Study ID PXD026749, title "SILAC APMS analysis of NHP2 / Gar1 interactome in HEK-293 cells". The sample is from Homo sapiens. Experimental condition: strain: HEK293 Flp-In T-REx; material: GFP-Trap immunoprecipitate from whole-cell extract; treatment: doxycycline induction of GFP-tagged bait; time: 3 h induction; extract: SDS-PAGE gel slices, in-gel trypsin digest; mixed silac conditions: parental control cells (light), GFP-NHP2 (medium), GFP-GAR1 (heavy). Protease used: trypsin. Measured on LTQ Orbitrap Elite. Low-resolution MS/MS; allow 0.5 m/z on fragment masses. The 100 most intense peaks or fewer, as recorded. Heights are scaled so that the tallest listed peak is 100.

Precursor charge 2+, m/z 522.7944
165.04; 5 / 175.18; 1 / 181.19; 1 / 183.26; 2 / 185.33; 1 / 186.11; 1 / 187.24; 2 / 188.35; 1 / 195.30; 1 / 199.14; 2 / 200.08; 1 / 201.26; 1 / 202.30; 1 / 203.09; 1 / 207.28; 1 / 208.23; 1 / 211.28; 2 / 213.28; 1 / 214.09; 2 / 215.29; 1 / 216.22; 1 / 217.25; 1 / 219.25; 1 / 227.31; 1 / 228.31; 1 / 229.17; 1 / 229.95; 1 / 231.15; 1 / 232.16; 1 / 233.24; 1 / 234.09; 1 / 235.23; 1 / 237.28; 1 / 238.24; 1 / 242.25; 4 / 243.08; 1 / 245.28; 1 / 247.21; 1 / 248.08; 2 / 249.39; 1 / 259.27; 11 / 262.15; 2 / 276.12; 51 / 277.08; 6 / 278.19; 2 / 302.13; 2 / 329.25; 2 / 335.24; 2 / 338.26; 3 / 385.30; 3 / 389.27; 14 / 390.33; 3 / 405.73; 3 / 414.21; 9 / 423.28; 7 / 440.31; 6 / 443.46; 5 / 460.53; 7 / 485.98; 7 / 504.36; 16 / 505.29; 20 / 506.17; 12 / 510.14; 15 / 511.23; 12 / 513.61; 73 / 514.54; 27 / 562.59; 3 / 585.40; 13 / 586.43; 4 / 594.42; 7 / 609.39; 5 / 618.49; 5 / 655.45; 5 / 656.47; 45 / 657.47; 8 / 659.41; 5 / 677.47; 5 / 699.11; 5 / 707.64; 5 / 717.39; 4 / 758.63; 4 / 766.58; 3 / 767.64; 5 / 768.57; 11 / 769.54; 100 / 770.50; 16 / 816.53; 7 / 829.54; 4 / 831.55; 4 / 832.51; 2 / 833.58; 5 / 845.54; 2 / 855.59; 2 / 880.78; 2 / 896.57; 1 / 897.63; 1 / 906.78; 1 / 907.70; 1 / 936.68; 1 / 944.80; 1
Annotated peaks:
| m/z | ion |
|---|---|
| 385.30 | y3 +TEK[Label:13C(6)15N(2)] |
| 585.40 | y5 +TV |
| 656.47 | y6 +A |
| 769.54 | y7 +I |
| 276.12 | b2 +FQ |
| 389.27 | b3 +I |
| 259.27 | b2-NH3 |
| 513.61 | p-H2O^2 |
| 390.33 | b3 iso1 |
| 586.43 | y5 iso1 |
| 657.47 | y6 iso1 |
| 770.50 | y7 iso1 |
Top hit: FQIATVTEK[Label:13C(6)15N(2)]
Est. probability: 0.98
PTMs: a heavy SILAC label on K9 | Elemental formula: C41[13C]6H77N9[15N]2O15 | Intensity explained: 51% | Source protein: Proteasome subunit beta type-4 (PSMB4, P28070) | Neutral mass: 1043.574 Da | Residues the ladder does not order: F1-Q2, T5-V6, T7-K9